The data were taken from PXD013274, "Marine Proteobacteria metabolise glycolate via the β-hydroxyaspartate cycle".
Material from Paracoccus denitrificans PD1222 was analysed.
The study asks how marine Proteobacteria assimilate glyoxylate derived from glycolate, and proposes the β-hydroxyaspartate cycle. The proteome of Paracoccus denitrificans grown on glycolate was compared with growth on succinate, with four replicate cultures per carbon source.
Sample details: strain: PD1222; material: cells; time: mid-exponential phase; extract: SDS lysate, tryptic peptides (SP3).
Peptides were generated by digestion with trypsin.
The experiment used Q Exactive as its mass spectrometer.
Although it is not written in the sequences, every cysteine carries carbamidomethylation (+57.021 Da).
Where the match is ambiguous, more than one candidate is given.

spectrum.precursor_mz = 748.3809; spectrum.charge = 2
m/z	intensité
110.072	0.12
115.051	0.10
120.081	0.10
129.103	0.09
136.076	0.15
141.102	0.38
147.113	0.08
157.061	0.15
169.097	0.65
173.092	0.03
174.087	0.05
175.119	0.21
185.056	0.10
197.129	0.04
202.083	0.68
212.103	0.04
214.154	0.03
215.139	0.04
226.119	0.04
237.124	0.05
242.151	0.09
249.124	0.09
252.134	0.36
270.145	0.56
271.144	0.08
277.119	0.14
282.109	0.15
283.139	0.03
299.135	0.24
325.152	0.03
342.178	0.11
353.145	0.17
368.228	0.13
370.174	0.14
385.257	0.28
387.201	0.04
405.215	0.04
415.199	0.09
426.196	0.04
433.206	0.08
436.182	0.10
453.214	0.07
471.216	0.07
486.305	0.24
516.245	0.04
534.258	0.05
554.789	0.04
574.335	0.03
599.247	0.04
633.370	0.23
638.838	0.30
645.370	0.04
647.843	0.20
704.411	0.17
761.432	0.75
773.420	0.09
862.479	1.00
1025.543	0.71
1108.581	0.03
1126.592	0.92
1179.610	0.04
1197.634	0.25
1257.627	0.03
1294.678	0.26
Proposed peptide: SNPATYTGAFTPIR [99%]
Molecular formula: C67H102N18O21
Precursor error: +0.4 ppm
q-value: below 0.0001
Protein match: UvrABC system protein A (uvrA, A1B4A0)
Position in protein: 709-722
Precursor neutral mass: 1494.747 Da
Peak identities: 175.119 is y1, 385.257 is y3, 486.305 is y4, 633.370 is y5, 704.411 is y6, 761.432 is y7, 862.479 is y8, 1025.543 is y9, 1126.592 is y10, 1197.634 is y11, 1294.678 is y12, 647.843 is y12^2, 202.083 is b2, 299.135 is b3, 370.174 is b4, 471.216 is b5, 368.228 is y3-17, 1108.581 is y10-18, 554.789 is y10-18^2, 1179.610 is y11-18, 638.838 is y12-18^2, 185.056 is b2-17, 282.109 is b3-17, 353.145 is b4-17, 453.214 is b5-18, 174.087 is a2, 271.144 is a3, 342.178 is a4, 141.102 is PA-28 internal, 169.097 is PA internal, 173.092 is AT internal, 212.103 is NP internal, 249.124 is FT internal, 252.134 is PAT-18 internal, 270.145 is PAT internal, 283.139 is NPA internal, 433.206 is PATY internal, 534.258 is PATYT internal, 120.081 is imm(F), 136.076 is imm(Y)